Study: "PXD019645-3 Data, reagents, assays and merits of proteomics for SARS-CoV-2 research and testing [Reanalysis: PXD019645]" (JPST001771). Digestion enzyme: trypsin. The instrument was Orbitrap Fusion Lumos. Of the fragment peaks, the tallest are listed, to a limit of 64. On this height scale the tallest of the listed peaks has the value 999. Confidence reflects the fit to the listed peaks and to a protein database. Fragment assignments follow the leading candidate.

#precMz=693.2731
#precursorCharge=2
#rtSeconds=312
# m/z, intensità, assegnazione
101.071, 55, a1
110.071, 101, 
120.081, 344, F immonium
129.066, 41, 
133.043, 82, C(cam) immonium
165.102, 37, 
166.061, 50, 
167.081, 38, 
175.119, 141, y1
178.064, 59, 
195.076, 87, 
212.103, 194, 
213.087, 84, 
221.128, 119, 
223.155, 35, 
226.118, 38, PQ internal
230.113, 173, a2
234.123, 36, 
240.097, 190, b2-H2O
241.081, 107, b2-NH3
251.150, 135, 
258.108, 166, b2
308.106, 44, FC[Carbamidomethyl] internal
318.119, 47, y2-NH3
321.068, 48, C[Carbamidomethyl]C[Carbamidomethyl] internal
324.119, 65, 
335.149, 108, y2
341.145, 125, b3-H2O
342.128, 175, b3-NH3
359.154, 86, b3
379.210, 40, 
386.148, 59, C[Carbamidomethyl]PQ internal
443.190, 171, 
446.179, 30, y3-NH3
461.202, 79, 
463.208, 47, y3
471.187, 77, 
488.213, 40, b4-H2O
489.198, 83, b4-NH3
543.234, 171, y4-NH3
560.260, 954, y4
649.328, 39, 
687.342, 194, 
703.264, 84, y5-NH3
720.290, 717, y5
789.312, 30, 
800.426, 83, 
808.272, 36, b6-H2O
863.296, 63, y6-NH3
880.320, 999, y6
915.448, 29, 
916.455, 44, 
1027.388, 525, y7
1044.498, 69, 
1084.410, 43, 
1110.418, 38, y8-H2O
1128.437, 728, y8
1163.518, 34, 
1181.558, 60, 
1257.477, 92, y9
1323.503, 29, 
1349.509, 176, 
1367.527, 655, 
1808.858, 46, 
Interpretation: QETFC[Carbamidomethyl]C[Carbamidomethyl]PQC[Carbamidomethyl]R (0.99)
Modifications: carbamidomethylation on C5, carbamidomethylation on C6 and carbamidomethylation on C9
Chemical formula: C54H84N18O19S3
Monoisotopic mass: 1384.5322 Da
Residues whose order the peaks leave open: none